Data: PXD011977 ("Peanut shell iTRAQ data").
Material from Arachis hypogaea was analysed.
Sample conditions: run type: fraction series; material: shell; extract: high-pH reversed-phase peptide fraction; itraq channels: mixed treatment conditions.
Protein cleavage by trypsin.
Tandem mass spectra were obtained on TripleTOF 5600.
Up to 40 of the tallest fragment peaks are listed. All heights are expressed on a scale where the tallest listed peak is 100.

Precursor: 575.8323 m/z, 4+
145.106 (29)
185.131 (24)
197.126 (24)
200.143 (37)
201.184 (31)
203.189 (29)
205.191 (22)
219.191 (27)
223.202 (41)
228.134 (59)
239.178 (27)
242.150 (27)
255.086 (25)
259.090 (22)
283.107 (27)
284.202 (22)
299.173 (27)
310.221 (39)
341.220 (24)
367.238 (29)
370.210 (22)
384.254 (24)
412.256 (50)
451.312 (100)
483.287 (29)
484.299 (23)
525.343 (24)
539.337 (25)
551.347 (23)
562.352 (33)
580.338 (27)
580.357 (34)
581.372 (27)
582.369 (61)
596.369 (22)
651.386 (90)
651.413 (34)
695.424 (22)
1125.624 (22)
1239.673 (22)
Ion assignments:
- y1 +K[+304.2054], 451.312
- y2 +E, 580.357
- y3 +A, 651.386
- b3 +IGL, 284.202
- b5 +AG, 412.256
- b6 +L, 525.343
- b7 +A, 596.369
- b12, 1125.624
- y2-H2O, 562.352
- GLA internal, 242.150
- NLA internal, 299.173
- LNI internal, 341.220
Shortlist:
1) IGLAGLAVMGQNLALNIAEK[+304.2054], probable
PTMs: an iTRAQ 8-plex tag on K20 | Molecular formula: C95[13C]7H178N27[15N]O29S | Calculated monoisotopic mass: 2299.3240 Da | Precursor error: -10.4 ppm | Matched intensity: 36% | Backbone bonds with an ion: 8 of 19 | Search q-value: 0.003 | Neutral mass: 2299.300 Da | Order not fixed by the main ion series: I1-L3, A4-G5, V8-N12, L13-I17